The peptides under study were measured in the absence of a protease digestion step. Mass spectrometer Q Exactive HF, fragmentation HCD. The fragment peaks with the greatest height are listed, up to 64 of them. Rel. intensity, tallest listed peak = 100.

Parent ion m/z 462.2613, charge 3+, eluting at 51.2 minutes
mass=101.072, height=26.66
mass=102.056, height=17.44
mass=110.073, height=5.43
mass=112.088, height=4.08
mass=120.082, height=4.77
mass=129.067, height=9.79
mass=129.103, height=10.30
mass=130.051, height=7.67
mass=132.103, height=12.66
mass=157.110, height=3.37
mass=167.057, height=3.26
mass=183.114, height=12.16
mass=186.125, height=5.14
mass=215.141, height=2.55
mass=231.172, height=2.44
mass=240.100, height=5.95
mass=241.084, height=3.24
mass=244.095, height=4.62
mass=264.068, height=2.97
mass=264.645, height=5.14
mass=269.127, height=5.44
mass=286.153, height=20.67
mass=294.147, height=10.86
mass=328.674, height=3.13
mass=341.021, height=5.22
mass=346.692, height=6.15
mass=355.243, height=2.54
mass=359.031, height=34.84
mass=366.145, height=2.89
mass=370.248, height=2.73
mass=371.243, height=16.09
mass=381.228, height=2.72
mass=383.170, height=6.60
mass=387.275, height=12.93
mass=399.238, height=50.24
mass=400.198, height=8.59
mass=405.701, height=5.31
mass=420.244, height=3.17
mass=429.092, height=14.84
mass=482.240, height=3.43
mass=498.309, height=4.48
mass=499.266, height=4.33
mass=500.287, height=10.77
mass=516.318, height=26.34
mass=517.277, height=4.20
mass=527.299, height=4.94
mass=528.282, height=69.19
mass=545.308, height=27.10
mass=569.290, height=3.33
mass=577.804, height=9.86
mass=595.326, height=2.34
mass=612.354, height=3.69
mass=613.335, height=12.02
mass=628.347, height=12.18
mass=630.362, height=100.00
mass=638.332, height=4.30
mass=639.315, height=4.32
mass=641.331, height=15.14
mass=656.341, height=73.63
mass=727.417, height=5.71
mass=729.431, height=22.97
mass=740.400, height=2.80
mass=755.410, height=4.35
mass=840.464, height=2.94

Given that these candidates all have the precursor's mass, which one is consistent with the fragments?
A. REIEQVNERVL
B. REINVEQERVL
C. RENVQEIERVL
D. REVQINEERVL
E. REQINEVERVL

Pick A, REIEQVNERVL. b and y ions matched in the spectrum: 14 for A, 8 for B, 8 for C, 7 for D and 8 for E.

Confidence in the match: 99%
Peak labels:
imm Q	101.072
imm E	102.056
imm R-NH3	112.088
y1	132.103
y2	231.172
internal-NE	244.095
b4++	264.645
b2-NH3	269.127
b2	286.153
b5++	328.674
y3-NH3	370.248
a3	371.243
b3-H2O	381.228
y3	387.275
b3	399.238
internal-NER	400.198
y7-H2O++	420.244
y4-H2O	498.309
internal-VNER	499.266
a4	500.287
y4	516.318
b4	528.282
b9-NH3++	569.290
b9++	577.804
y5-H2O	612.354
y5-NH3	613.335
a5	628.347
y5	630.362
b5-H2O	638.332
b5-NH3	639.315
b5	656.341
a6	727.417
y6	729.431
b6	755.410
y7-NH3	840.464